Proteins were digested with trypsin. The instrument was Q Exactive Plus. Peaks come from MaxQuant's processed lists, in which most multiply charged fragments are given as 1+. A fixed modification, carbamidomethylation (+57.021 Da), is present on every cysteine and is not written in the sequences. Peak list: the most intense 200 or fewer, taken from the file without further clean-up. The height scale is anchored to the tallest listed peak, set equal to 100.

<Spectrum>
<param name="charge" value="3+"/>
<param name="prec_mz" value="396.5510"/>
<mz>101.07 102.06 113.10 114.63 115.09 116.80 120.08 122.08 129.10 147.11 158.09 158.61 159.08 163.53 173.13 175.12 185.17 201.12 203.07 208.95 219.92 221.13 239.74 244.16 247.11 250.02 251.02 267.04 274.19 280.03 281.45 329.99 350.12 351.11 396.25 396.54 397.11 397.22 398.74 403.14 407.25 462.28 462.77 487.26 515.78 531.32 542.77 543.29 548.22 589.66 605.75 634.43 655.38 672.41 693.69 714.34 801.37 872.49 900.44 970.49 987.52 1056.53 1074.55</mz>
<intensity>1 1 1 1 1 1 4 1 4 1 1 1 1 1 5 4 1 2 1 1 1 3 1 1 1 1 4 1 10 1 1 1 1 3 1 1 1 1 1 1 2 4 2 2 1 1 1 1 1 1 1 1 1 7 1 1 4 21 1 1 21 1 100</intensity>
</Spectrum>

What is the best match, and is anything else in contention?
ISDAELREVR 99%

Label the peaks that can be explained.
imm E = 102.06, y1-NH3 = 158.09, a2 = 173.13, y1 = 175.12, b2 = 201.12, internal-SD = 203.07, y2 = 274.19, internal-SDAE = 403.14, y5-NH3 = 655.38, y5 = 672.41, y7 = 872.49, y8-NH3 = 970.49, y8 = 987.52, y9 = 1074.55

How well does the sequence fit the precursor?
Theoretical m/z = 396.5508, thus error = +0.5 ppm.